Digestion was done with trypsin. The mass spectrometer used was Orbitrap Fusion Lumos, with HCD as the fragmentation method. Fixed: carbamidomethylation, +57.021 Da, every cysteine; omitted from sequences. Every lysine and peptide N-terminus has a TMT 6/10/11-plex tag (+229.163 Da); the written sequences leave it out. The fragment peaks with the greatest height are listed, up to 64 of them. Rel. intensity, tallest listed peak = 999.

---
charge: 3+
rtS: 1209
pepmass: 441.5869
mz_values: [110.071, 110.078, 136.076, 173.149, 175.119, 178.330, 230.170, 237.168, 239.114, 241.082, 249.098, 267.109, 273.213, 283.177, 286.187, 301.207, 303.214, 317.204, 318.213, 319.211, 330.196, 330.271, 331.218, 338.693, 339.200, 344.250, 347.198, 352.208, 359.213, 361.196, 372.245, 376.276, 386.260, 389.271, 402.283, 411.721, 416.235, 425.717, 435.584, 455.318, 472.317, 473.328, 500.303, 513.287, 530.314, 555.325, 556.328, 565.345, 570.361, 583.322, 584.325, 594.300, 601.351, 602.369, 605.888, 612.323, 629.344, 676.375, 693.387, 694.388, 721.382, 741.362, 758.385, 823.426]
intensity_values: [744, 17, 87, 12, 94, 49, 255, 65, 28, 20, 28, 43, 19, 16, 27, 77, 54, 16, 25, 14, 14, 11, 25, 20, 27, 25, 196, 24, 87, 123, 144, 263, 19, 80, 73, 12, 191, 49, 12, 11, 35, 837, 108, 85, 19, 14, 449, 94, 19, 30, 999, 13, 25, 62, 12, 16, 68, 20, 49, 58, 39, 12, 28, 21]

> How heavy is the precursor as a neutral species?
1321.739 Da, found by subtracting 1.00728 from the m/z and multiplying the difference by 3.

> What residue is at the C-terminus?
K, that is, lysine.

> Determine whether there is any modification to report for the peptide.
No modification to report.

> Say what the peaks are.
ion	m/z
y1	376.276
y2	473.328
y2^2	237.168
y3	602.369
b1	359.213
b2	416.235
b3	513.287
b4	584.325
b5	721.382
b5^2	361.196
b6^2	425.717
y2-H2O	455.318
a1	331.218
a4	556.328
a5	693.387
precursor-H2O^3	435.584
internal HE-CO	239.114
internal HE-H2O	249.098
internal HE	267.109
immonium H	110.071
cleaved tag	230.170

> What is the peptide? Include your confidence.
EGPAHEPK
Certainty: 99%
Other candidates: nothing close

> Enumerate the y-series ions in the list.
y1, y2 and y3.